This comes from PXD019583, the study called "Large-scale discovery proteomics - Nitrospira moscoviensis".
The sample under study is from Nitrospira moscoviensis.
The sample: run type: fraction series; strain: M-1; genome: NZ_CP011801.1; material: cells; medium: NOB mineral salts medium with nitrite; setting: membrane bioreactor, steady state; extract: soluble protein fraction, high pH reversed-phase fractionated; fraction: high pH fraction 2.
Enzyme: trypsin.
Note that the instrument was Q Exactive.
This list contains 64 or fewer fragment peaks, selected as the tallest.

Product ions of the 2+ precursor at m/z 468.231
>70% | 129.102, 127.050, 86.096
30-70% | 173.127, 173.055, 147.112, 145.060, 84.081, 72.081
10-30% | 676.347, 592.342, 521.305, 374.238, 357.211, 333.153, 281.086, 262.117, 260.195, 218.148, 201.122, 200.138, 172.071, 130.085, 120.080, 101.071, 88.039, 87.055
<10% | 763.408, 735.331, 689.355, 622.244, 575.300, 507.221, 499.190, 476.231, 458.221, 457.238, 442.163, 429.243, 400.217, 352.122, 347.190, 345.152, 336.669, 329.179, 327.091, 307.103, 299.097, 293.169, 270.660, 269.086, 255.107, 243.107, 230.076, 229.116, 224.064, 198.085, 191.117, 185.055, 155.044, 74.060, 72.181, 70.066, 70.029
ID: GDGNAFNLK
Conf.: very strong
Other contenders: none found
Protein: Putative Nitrite oxidoreductase, cytochrome c containing membrane subunit (NITMOv2_3640, A0A0K2GHE3); Residues: 210-218; Residues the ladder does not order: G1-D2
Ion assignments:
| m/z | ion |
|---|---|
| 84.08 | imm. K-NH3 |
| 86.10 | imm. L/I |
| 87.06 | imm. N |
| 88.04 | imm. D |
| 120.08 | imm. F |
| 129.10 | y1-H2O |
| 130.09 | y1-NH3 |
| 145.06 | a2 |
| 147.11 | y1 |
| 155.04 | b2-H2O |
| 173.06 | b2 |
| 230.08 | b3 |
| 243.11 | int(GNA) |
| 260.20 | y2 |
| 327.09 | b4-NH3 |
| 333.15 | int(NAF) |
| 357.21 | y3-NH3 |
| 374.24 | y3 |
| 521.31 | y4 |
| 592.34 | y5 |
| 689.36 | y6-NH3 |
| 763.41 | y7 |